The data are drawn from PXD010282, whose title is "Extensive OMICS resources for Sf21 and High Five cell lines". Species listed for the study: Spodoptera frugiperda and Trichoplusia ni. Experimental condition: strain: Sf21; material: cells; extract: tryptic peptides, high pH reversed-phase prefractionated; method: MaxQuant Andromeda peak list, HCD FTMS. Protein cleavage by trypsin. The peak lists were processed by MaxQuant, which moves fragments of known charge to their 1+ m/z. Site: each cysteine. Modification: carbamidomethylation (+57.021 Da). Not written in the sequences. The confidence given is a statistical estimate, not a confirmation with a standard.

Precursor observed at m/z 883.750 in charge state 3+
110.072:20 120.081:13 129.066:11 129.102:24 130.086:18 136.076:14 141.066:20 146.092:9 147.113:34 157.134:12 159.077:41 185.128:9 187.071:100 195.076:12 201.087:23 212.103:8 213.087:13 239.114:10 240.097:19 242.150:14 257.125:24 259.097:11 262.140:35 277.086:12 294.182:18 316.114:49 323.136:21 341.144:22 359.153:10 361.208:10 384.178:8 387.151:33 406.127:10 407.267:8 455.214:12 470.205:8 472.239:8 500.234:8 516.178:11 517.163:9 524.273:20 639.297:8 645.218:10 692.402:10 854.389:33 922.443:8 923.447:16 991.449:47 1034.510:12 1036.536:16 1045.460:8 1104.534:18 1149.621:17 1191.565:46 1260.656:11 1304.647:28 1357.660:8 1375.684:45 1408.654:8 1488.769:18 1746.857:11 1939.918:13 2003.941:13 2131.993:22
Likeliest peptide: GEEALQQM(+15.99)EEIALSLHSQDYVDK (99%)
Elemental formula: C112H177N29O43S | Theoretical neutral mass: 2648.2276 Da | Bonds covered: 18 of 22 | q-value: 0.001
Peaks accounted for:
110.072 20 immonium H
120.081 13 ?
129.066 11 ?
129.102 24 y1-H2O
130.086 18 y1-NH3
136.076 14 immonium Y
141.066 20 ?
146.092 9 ?
147.113 34 y1
157.134 12 internal-AL-CO
159.077 41 a2
185.128 9 internal-AL
187.071 100 b2
195.076 12 ?
201.087 23 internal-EA
212.103 8 ?
213.087 13 ?
239.114 10 ?
240.097 19 ?
242.150 14 internal-LQ
257.125 24 internal-QQ
259.097 11 ?
262.140 35 y2
277.086 12 internal-M(+15.99)E
294.182 18 ?
316.114 49 b3
323.136 21 ?
341.144 22 ?
359.153 10 a4
361.208 10 y3
384.178 8 y6^2
387.151 33 b4
406.127 10 internal-M(+15.99)EE
407.267 8 ?
455.214 12 ?
470.205 8 ?
472.239 8 a5
500.234 8 b5
516.178 11 ?
517.163 9 ?
524.273 20 y4
639.297 8 y5
645.218 10 ?
692.402 10 ?
854.389 33 y7
922.443 8 ?
923.447 16 ?
991.449 47 y8
1034.510 12 ?
1036.536 16 ?
1045.460 8 ?
1104.534 18 y9
1149.621 17 ?
1191.565 46 y10
1260.656 11 ?
1304.647 28 y11
1357.660 8 ?
1375.684 45 y12
1408.654 8 ?
1488.769 18 y13
1746.857 11 y15
1939.918 13 ?
2003.941 13 y17-H2O
2131.993 22 y18-H2O